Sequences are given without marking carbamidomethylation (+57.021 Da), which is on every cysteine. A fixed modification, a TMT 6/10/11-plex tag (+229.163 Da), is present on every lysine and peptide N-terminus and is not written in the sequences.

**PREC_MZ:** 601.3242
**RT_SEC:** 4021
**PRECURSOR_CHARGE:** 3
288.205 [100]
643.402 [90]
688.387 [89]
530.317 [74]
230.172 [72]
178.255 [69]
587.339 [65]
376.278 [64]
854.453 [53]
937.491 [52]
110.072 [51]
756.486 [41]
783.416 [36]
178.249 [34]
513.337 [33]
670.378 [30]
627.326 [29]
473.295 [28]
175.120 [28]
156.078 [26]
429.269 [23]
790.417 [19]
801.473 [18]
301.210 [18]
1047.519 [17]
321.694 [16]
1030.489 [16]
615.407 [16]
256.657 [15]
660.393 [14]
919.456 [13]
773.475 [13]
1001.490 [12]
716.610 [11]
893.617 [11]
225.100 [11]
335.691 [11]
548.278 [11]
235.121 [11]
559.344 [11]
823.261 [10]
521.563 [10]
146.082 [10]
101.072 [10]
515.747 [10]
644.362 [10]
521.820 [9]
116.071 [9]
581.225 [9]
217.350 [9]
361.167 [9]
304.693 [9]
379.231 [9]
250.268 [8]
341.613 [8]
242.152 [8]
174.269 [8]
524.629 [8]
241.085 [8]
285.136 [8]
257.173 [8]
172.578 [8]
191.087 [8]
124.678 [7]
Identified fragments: 175.120 = y1, 288.205 = y2, 627.326 = y5, 783.416 = y7, 854.453 = y8, 1001.490 = y9, 301.210 = b1, 473.295 = b3, 587.339 = b4, 688.387 = b5, 801.473 = b6, 937.491 = y9-CH4SO, 670.378 = b5-H2O, 559.344 = a4, 660.393 = a5, 773.475 = a6, 110.072 = immonium H, 230.172 = tag ion
Likeliest peptide: AATNTLM(+15.99)AGVSHDLR (confidence 99%)
Molecular formula: C72[13C]4H129N22[15N]O25S | Calculated mass: 1800.9355 Da | Explained intensity: 46% | Organism: Desulfitobacterium hafniense | Precursor neutral mass: 1800.951 Da | Stretches of unproven order: A2-T3, G9-V10, S11-D13

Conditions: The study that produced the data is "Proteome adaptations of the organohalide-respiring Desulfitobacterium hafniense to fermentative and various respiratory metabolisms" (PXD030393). Species: Desulfitobacterium hafniense DCB-2. Sample details: strain: DCB-2; material: cells; extract: OFF-Gel peptide fraction; fraction: 10. Digested with trypsin. MS2 spectra: HCD, acquired on Orbitrap Fusion Lumos.